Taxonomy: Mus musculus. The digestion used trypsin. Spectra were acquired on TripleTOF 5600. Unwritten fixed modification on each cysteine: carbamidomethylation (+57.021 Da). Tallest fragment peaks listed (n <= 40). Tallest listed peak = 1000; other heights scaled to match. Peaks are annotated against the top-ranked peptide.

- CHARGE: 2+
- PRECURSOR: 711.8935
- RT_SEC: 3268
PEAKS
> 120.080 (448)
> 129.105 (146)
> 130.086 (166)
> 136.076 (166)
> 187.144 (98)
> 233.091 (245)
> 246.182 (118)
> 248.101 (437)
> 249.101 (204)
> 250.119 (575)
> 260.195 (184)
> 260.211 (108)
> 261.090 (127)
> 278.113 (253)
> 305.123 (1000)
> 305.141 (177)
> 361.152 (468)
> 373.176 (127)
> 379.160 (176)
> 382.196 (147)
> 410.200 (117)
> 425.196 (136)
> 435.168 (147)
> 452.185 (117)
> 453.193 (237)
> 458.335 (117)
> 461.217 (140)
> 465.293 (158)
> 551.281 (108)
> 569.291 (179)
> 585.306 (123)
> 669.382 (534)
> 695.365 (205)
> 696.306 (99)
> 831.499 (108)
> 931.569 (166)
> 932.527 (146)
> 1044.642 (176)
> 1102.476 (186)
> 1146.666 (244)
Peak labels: 250.12: a2; 361.15: b3-18; 278.11: b2; 1044.64: y10; 379.16: b3; 130.09: y1-17; 136.08: Y immonium; 373.18: int(TGVD); 261.09: b2-17; 246.18: y2; 458.34: y4
Sequence: NYTLTTGVDLVVK
Conf.: strong, 90%
Modified residues: none
Formula: C64H107N15O21
Precursor mass error: -2.9 ppm
Share of listed intensity explained: 28%
Bond coverage: 4 of 12
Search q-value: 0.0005
Protein: Intraflagellar transport protein 27 homolog (Ift27, Q9D0P8)
Order taken from the database: N1-Y2, L4-D9, L10-V11, V12-K13